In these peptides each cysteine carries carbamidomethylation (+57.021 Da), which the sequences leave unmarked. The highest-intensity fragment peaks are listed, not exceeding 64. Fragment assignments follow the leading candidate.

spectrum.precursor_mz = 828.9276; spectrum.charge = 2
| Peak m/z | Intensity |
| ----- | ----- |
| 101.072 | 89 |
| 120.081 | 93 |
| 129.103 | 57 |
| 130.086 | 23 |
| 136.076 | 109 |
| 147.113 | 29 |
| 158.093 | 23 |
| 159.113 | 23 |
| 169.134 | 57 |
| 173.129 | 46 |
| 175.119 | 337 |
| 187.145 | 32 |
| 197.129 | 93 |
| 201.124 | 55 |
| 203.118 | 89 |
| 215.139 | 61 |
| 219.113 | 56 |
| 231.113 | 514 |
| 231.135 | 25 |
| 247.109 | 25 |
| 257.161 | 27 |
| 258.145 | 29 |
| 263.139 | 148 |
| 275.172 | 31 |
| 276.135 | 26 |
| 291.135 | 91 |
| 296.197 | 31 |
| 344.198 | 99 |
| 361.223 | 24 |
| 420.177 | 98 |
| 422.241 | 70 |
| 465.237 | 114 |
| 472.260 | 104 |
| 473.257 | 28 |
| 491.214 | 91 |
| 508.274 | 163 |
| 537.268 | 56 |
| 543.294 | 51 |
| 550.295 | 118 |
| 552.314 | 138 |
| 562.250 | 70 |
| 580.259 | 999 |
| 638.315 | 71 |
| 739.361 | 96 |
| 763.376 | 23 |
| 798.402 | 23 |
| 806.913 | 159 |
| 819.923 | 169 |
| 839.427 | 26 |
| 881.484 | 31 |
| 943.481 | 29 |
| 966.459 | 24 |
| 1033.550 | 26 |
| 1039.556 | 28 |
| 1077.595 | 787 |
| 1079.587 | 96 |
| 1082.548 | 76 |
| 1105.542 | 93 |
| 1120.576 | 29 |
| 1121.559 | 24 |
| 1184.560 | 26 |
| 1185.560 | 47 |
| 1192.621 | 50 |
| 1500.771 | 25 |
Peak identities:
- y1 +R, 175.119
- y4 +YIT, 552.314
- y9, 1077.595
- y10 +D, 1192.621
- b2 +LT, 215.139
- b4 +VE[Cation:Na], 465.237
- b5 +D, 580.259
- b10, 1105.542
- y1-17, 158.093
- y13-18(2+), 763.376
- b2-18, 197.129
- b3-18, 296.197
- b5-18, 562.250
- a2, 187.145
- parent-18(2+), 819.923
- TV-28 internal, 173.129
- TV internal, 201.124
- imm. Y, 136.076
Assignment: LTVEDPVTVEYITR + a sodium ion in place of a proton (+21.982 Da) (site open)
Confidence in the match: 0.40

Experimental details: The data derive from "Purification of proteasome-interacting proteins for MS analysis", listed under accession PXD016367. The sample was obtained from Homo sapiens. Conditions of this sample: strain: HCT116; material: cells; genotype: PSMD6-EGFP-3xFLAG knock-in (homozygous); treatment: formaldehyde cross-linking 0.2%; extract: anti-FLAG pull-down, FLAG peptide elution. Protein cleavage by trypsin. Instrument used: Q Exactive. Fragmentation used: HCD.